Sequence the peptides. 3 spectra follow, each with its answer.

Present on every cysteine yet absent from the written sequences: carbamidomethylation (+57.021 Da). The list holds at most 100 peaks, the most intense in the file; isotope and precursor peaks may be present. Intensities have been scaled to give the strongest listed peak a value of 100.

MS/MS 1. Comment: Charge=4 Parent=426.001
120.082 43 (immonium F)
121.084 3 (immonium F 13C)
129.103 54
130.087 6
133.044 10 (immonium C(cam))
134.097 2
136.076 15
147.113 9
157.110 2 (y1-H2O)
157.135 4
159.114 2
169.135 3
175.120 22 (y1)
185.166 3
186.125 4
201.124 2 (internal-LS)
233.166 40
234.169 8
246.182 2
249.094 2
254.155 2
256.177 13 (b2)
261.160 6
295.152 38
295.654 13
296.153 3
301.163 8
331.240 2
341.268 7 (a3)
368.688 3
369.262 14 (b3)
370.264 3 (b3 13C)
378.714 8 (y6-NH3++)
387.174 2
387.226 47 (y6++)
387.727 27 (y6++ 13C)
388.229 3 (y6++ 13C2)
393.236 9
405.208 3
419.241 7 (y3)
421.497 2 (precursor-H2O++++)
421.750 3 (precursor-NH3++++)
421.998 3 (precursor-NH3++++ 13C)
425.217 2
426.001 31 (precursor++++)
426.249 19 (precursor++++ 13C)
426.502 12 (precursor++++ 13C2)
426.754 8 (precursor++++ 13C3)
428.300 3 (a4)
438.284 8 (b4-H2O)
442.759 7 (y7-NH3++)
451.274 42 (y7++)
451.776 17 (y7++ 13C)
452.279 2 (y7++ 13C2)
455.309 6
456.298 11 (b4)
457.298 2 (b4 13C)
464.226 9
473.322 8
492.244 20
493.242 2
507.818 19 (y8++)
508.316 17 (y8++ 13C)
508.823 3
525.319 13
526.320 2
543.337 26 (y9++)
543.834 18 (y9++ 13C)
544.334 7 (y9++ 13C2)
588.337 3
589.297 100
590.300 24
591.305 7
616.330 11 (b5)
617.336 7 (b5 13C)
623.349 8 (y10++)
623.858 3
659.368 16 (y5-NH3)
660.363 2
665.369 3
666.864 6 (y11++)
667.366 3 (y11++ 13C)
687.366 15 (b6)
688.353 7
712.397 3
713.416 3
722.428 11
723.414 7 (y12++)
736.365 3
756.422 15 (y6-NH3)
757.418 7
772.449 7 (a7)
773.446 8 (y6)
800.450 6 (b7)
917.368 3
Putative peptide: RVLSCAIKPTRPFR 99%
Mods: only the fixed ones
Formula: C75H129N25O18S
Residues the ladder does not order: R1-V2, P9-R11, P12-F13

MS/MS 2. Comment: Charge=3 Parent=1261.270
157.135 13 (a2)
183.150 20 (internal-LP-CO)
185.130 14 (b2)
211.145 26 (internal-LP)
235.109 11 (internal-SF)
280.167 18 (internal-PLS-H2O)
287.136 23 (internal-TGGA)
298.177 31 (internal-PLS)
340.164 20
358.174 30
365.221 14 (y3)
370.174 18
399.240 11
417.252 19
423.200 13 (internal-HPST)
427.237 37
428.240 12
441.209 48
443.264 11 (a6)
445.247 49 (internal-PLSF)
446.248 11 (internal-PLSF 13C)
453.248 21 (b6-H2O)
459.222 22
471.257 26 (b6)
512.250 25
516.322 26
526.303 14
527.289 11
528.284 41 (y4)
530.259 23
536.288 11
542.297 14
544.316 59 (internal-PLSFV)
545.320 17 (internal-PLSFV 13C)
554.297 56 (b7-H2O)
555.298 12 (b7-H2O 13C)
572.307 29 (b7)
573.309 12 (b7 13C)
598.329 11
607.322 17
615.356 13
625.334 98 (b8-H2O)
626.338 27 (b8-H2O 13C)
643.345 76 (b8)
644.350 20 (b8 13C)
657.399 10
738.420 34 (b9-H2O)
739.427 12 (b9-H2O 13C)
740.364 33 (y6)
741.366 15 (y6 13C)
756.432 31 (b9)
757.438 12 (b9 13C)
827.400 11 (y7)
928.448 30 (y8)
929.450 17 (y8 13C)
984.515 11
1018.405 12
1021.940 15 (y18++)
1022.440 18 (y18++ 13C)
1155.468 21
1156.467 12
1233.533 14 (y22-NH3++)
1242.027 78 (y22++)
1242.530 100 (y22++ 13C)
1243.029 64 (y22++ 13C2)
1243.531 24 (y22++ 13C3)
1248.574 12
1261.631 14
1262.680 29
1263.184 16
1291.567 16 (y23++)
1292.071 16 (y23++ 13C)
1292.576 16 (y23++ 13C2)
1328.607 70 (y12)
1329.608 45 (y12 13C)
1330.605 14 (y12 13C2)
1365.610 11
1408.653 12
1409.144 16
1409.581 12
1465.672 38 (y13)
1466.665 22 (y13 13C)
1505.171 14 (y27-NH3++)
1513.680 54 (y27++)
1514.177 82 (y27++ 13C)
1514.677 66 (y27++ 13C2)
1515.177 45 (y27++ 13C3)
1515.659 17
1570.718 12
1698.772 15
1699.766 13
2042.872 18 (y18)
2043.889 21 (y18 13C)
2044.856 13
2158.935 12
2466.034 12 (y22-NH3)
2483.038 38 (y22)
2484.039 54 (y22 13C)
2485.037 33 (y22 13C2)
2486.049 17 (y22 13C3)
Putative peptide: AITGGATALPLSFVPIDDGFEEDHPSTDTSPDYFAK 99%
Mods: none
Formula: C170H249N39O59
Residues the ladder does not order: A1-I2, T3-A6, P10-F13, P15-D18, G19-D23, P25-D28, P31-D32, F34-K36

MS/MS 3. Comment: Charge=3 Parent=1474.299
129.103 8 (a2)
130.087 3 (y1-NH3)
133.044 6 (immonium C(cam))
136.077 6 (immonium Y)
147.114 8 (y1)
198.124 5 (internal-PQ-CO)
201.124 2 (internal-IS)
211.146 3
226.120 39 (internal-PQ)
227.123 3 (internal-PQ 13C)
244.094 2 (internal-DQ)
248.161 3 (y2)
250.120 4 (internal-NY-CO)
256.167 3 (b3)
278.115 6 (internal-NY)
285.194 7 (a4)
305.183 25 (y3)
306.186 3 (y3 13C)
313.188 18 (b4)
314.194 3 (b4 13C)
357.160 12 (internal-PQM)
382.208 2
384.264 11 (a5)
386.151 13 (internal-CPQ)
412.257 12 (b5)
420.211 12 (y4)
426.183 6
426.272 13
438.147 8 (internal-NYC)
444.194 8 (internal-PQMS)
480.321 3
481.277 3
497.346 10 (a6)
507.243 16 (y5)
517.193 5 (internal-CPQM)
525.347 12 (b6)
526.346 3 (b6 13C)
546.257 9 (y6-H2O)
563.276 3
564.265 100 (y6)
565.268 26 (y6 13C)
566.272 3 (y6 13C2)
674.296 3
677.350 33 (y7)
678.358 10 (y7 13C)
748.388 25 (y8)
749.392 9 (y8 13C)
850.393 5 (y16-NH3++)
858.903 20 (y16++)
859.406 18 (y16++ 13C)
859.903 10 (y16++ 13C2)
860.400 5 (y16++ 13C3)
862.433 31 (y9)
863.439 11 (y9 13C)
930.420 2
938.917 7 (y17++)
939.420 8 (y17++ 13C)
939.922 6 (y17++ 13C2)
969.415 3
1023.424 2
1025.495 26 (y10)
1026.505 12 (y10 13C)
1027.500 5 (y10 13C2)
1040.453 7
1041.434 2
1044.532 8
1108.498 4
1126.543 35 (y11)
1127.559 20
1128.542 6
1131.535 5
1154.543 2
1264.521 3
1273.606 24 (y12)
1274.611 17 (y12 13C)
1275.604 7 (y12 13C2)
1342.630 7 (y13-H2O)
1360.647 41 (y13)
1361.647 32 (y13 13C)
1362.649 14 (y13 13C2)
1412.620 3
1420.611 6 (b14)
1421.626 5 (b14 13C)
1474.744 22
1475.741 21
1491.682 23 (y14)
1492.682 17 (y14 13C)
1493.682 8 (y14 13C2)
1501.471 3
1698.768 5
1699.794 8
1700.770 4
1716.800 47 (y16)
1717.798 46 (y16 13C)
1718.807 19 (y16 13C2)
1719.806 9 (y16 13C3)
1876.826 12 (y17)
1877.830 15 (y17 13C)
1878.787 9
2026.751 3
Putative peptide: VGVGVISGSCQSCESCDQDLENYCPQMSFTYNAIGSDGTK 99%
Mods: only the fixed ones
Formula: C180H278N50O70S5
From protein: Probable cinnamyl alcohol dehydrogenase 9 (CAD9, P42734)
Position in protein: 94-133
Species: Arabidopsis thaliana
Residues the ladder does not order: V1-V3, S7-E14, S15-Y23, P25-Q26

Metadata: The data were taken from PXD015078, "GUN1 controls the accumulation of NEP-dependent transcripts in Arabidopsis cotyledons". Taxonomy: Arabidopsis thaliana. Digestion protease: trypsin. Spectrometer: Q Exactive.